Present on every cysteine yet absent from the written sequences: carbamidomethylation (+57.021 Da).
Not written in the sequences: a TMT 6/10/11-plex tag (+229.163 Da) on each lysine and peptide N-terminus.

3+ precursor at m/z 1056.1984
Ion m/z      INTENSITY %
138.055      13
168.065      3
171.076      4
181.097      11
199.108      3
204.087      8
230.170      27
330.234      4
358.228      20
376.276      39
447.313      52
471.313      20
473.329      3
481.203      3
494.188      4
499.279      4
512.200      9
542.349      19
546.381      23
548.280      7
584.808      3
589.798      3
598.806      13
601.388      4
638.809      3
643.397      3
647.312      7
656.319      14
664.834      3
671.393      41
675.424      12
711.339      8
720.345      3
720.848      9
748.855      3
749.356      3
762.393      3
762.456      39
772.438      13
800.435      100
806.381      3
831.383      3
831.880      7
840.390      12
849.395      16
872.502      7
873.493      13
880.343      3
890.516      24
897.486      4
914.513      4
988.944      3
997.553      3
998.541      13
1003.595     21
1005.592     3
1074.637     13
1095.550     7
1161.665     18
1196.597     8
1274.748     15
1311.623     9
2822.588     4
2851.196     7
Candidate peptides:
- QLAEEPM[+15.9949]DTDQGNSMLSAIQSEVAK (likely, 70%)
- QLAEEPMDTDQGNSM[+15.9949]LSAIQSEVAK (unlikely, 20%)
Organism: Homo sapiens
Ions assigned, assuming the first:
800.435	b5
447.313	y2
671.393	b4
762.456	y5
376.276	y1
230.170	intact tag
890.516	y6
546.381	y3
1003.595	y7
358.228	b1
471.313	b2
542.349	b3
1161.665	y9
1274.748	y10
1074.637	y8
873.493	y6-NH3
772.438	a5
675.424	y4
1311.623	b10-CH4SO
1196.597	b9-CH4SO
872.502	y6-H2O
1095.550	b8-CH4SO
330.234	a1
897.486	b6
643.397	a4

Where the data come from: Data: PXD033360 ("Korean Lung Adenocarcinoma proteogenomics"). Organism: Homo sapiens. Sample conditions: material: lung tissue; clinical group: never-smoker lung adenocarcinoma without EGFR or ALK alteration; extract: tryptic peptides, high-pH reversed-phase fraction, global proteome; fraction: 3. Proteins were proteolysed with trypsin. Tandem mass spectra were obtained on Q Exactive by means of HCD fragmentation.